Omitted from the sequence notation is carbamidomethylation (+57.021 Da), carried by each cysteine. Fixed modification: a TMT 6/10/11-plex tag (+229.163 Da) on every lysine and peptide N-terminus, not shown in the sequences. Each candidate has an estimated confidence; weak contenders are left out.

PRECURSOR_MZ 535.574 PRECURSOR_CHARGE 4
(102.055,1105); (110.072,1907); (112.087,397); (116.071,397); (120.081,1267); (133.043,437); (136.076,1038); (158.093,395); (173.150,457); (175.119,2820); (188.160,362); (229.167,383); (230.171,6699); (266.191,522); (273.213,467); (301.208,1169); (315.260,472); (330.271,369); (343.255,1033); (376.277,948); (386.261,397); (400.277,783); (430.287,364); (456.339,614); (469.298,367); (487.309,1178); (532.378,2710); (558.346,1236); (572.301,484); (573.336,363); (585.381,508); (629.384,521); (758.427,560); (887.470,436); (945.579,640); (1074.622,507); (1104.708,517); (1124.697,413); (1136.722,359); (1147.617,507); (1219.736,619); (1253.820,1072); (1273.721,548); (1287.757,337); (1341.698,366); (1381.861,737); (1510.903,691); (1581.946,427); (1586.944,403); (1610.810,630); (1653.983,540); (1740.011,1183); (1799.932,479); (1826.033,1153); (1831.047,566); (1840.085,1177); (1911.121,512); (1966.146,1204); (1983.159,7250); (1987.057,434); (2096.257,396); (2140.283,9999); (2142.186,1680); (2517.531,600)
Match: AVSAAEEVKTYKR
Probability: 0.99
Also possible: none
Mods: only the fixed ones | Molecular formula: C87[13C]12H166N21[15N]3O27 | Monoisotopic mass: 2138.2668 Da | Intensity explained: 37% | Bond coverage: 9 of 12 | Protein match: Transport and Golgi organization protein 1 homolog (MIA3, Q5JRA6) | Stretches of unproven order: V8-Y11
Labelled peaks:
y1 +R 175.119
y2 +K 532.378
y7 1381.861
y8 +E 1510.903
y9 +A 1581.946
y11 +SA 1740.011
b1 +A 301.208
b2 +V 400.277
b3 +S 487.309
b4 +A 558.346
b5 +A 629.384
b6 +E 758.427
b7 +E 887.470
y1-NH3 158.093
y5-NH3 1136.722
b3-H2O 469.298
a1 273.213
imm E 102.055
imm R-NH3 112.087
imm Y 136.076
cleaved tag 230.171

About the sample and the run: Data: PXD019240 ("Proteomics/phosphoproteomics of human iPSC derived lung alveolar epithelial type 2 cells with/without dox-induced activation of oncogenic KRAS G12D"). The sample was sourced from Homo sapiens. The sample was digested using trypsin. Instrument = Q Exactive HF-X. Peaks come from MaxQuant's processed lists, in which most multiply charged fragments are given as 1+.